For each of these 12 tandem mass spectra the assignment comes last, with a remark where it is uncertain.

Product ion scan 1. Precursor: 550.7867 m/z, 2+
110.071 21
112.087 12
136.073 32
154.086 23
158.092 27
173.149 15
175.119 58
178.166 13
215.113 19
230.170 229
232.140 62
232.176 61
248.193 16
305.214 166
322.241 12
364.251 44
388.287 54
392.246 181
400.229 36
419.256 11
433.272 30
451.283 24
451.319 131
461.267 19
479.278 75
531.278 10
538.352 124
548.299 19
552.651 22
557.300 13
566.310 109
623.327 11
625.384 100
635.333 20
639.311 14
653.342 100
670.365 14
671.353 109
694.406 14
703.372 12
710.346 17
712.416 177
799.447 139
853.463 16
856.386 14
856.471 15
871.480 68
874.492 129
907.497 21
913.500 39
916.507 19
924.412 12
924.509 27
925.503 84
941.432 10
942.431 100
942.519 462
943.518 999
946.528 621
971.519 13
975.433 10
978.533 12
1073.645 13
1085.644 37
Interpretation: no reliable match

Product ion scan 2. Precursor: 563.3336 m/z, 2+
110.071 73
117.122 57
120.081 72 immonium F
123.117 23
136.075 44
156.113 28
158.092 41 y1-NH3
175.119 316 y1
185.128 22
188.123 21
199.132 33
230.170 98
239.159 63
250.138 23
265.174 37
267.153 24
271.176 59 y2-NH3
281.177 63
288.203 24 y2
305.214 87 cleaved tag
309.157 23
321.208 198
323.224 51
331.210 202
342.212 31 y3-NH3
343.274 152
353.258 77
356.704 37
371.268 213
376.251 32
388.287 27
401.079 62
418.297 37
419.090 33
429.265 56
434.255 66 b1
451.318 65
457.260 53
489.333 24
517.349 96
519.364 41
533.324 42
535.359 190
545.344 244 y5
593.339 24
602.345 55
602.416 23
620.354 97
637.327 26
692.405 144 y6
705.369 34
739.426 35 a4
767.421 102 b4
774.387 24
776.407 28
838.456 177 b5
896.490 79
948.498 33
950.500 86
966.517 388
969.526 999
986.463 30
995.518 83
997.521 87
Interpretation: [+304.2071]-EFVSALR (60%)

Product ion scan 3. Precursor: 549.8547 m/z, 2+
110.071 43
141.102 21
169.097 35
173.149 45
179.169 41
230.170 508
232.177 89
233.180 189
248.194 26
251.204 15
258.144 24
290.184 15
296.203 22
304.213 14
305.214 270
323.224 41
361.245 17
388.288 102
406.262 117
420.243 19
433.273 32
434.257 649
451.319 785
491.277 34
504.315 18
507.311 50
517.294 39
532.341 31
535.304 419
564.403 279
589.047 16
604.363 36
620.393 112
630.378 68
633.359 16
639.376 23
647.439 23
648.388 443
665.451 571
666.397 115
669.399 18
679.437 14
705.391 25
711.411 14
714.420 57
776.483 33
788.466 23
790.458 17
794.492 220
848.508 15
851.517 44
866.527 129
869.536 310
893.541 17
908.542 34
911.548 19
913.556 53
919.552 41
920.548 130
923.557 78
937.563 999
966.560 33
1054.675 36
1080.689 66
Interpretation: unknown

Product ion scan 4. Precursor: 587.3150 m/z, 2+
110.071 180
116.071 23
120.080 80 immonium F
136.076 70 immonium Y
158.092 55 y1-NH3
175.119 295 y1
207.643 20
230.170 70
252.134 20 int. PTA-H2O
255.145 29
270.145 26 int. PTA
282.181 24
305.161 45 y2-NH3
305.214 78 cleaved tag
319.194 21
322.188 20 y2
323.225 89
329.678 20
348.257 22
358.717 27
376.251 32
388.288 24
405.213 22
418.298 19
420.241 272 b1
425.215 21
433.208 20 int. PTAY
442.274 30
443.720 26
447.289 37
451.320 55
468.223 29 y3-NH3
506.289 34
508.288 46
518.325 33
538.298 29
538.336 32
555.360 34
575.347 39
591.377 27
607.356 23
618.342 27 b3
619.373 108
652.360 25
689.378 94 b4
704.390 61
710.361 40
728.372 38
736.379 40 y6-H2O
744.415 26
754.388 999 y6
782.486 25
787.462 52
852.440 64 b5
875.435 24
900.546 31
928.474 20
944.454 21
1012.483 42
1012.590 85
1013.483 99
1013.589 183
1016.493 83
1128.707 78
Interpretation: [+304.2071]-DPTAYFR (65%)

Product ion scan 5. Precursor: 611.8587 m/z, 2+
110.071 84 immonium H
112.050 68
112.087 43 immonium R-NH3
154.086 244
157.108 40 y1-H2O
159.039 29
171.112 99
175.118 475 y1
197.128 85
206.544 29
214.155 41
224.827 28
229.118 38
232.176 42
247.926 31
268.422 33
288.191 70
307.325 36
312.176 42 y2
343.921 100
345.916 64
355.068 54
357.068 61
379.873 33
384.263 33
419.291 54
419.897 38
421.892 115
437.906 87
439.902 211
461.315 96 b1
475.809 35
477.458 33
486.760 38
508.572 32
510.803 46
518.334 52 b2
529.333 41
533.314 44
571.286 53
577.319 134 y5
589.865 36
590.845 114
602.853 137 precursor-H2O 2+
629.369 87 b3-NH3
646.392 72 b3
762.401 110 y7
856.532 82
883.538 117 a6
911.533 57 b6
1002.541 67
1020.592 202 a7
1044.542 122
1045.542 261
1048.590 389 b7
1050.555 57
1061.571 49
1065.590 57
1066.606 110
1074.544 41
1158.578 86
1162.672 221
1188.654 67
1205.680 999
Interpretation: [+304.2071]-RGQPPAHR (30%)

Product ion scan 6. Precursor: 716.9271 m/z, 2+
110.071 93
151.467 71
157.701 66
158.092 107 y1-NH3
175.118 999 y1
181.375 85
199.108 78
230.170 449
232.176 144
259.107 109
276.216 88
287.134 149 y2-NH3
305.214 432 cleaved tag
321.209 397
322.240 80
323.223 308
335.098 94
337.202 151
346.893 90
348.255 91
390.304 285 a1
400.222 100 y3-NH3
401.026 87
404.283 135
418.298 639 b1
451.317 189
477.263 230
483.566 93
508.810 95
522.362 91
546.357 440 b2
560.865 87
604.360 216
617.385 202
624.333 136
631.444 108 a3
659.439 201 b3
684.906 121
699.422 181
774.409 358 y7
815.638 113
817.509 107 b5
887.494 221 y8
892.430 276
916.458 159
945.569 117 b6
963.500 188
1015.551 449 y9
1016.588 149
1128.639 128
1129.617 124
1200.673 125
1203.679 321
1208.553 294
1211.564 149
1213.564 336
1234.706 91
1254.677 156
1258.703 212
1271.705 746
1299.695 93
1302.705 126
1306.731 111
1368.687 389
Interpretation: [+304.2071]-IQIGTQAIER (95%)
Modifications: a TMTpro tag on the N-terminus
Formula: C56[13C]7H110N16[15N]2O19
Protein match: E3 ubiquitin-protein ligase UBR4 (Ubr4, A2AN08)
Organism: Mus musculus

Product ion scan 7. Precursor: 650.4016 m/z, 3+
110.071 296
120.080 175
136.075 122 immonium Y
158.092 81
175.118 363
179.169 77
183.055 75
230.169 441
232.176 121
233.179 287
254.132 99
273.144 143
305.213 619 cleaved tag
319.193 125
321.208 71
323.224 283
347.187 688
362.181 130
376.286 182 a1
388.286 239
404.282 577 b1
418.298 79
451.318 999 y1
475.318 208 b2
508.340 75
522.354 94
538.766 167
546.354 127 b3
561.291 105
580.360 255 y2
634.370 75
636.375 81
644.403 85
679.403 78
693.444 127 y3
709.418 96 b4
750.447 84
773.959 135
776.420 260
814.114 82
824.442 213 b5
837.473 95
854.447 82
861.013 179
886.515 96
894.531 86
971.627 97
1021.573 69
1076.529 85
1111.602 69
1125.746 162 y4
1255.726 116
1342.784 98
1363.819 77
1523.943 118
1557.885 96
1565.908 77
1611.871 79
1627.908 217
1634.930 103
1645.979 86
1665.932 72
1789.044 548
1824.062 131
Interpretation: [+304.2071]-VAAYDK[+304.2071]LEK[+304.2071] (99%)
Modifications: a TMTpro tag on the N-terminus, a TMTpro tag on K6 and a TMTpro tag on K9
Formula: C71[13C]21H152N14[15N]6O24
Protein match: Myosin-9 (Myh9, Q8VDD5)
Organism: Mus musculus

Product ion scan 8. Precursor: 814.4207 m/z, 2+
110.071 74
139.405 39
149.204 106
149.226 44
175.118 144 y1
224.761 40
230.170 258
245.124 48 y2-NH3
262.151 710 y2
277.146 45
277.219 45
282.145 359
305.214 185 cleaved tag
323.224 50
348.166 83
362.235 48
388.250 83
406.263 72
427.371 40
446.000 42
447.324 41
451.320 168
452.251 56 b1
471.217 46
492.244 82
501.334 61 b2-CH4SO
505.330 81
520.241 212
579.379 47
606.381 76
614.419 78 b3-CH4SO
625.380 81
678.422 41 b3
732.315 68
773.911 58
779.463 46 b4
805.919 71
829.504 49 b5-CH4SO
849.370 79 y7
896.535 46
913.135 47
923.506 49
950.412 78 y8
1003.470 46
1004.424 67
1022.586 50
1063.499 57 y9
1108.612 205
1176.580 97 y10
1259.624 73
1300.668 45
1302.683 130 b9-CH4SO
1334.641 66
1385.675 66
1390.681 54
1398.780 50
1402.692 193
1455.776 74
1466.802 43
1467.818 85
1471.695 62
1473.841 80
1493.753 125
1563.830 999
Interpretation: [+304.2071]-M[+15.9949]LLTNTQEDSR (65%)

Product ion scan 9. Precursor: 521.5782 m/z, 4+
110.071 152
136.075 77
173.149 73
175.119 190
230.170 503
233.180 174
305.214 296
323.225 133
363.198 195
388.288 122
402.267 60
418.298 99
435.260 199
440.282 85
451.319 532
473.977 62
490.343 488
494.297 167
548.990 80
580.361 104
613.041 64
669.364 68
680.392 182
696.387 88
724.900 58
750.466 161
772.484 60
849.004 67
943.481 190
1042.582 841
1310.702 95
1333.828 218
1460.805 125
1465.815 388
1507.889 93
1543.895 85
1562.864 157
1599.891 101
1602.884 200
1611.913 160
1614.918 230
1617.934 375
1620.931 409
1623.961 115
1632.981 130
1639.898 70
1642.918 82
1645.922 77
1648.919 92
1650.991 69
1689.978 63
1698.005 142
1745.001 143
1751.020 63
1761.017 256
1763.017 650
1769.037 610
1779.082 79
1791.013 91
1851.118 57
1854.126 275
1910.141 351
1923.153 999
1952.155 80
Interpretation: not identified

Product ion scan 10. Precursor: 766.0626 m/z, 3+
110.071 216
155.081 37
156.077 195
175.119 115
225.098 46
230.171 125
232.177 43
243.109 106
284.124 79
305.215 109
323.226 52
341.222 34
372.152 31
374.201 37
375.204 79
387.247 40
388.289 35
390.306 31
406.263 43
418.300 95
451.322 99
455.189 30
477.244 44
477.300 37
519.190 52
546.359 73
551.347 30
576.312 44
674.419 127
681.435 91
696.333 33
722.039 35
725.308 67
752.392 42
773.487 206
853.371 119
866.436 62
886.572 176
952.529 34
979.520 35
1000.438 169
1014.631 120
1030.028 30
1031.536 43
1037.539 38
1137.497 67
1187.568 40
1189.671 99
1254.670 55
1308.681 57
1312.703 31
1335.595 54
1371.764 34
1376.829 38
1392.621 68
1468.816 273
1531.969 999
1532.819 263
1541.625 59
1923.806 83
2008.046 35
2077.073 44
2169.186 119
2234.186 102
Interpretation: none found

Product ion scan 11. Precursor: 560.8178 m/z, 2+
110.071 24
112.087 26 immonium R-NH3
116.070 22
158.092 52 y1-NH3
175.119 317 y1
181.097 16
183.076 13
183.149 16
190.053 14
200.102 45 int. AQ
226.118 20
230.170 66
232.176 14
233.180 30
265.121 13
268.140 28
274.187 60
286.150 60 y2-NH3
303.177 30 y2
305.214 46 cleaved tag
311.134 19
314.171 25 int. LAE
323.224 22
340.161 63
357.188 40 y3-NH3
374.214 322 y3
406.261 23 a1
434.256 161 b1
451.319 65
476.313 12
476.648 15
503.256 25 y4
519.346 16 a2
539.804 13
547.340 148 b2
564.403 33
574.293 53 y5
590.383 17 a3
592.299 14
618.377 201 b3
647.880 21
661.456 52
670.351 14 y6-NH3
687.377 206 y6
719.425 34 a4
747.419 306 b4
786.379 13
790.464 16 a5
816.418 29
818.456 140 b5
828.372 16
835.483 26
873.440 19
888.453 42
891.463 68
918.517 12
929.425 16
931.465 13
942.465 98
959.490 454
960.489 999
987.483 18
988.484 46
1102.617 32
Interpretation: [+304.2071]-ELAEAQR (95%)
Modifications: a TMTpro tag on the N-terminus
Formula: C41[13C]7H82N12[15N]2O16

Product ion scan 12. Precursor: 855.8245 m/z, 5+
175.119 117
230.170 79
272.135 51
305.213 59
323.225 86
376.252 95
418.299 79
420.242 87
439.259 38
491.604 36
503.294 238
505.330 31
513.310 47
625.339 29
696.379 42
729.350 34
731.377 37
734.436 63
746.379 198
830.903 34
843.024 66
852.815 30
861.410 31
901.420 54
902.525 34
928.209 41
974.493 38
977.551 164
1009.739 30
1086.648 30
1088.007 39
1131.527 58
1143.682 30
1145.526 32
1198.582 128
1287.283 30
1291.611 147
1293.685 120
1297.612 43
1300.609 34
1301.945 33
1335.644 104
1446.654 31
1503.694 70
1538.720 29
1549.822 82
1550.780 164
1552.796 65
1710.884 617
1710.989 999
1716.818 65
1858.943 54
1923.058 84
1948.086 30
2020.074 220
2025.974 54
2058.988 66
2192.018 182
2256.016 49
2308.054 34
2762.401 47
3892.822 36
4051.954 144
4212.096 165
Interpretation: not identified

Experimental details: Sample source (organism): Mus musculus. The sample was digested using trypsin. Mass spectrometer: Orbitrap Fusion Lumos.